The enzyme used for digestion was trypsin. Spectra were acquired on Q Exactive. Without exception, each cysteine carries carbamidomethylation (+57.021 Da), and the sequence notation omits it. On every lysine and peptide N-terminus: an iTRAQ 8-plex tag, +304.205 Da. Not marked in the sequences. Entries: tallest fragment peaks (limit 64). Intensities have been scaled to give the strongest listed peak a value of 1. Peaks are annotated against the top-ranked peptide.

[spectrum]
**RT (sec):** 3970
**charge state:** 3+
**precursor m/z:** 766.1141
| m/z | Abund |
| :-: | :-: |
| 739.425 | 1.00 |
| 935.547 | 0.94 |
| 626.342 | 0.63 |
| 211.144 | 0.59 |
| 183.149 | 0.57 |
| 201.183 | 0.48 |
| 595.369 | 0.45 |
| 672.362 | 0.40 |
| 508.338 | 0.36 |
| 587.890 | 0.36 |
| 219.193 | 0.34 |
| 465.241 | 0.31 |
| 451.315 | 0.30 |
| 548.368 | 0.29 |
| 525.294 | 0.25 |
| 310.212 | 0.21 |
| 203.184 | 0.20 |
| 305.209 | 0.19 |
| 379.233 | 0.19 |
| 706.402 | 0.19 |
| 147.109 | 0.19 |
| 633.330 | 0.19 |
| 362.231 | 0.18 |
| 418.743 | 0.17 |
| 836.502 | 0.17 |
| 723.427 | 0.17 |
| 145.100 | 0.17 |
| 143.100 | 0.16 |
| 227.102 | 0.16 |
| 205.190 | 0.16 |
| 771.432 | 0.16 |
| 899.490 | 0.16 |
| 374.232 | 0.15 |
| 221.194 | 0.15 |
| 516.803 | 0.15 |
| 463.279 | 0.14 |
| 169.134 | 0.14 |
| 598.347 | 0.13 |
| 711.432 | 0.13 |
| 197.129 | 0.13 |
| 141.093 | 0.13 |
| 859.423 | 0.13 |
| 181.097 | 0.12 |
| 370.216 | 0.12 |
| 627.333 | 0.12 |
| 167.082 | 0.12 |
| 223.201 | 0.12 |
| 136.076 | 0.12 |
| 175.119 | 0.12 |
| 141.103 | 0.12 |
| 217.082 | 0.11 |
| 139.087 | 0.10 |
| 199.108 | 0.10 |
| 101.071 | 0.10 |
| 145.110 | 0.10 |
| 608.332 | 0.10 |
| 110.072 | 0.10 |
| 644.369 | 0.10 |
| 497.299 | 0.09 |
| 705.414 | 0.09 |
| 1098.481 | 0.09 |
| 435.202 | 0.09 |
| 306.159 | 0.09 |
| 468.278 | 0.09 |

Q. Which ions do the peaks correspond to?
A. {"y1 +K": 451.315, "y2 +G": 508.338, "y3 +S": 595.369, "y4 +Q": 723.427, "y5 +L": 836.502, "b1 +G": 362.231, "b2 +T": 463.279, "b3 +Y": 626.342, "b4 +I": 739.425, "b6 +PV": 935.547, "y4-H2O": 705.414, "y4-NH3": 706.402, "b3-H2O": 608.332, "a3": 598.347, "a4": 711.432, "int IPV": 310.212, "Imm-Q": 101.071, "Imm-Y": 136.076, "whole tag": 305.209}

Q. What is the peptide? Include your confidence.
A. GTYIPVPIVSELQSGK (99%)
Likely also present: GYFVQPTVFSNVTDEMR [z=3] - y1 175.119, y2 306.159, y3 435.202, b2 525.294, b3 672.362, b4 771.432, b5 899.490, y9 1098.481